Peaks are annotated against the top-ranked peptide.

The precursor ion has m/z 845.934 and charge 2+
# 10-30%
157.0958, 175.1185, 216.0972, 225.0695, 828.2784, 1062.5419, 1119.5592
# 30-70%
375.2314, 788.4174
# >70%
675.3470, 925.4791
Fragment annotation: 157.0958 (b_2), 175.1185 (y_1), 216.0972 (int. SQ), 375.2314 (y_3), 675.3470 (y_6), 788.4174 (y_7), 925.4791 (y_8), 1062.5419 (y_9), 1119.5592 (y_10)
Rank 1: GVSQSLGHHIANDTVR
Confidence: confident
Molecular formula: C70H115N25O24; Bonds covered: 8 of 15; Neutral mass: 1689.853 Da

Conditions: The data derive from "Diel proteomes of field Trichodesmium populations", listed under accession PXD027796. Proteolysis was carried out with trypsin. The experiment used Q Exactive HF as its mass spectrometer.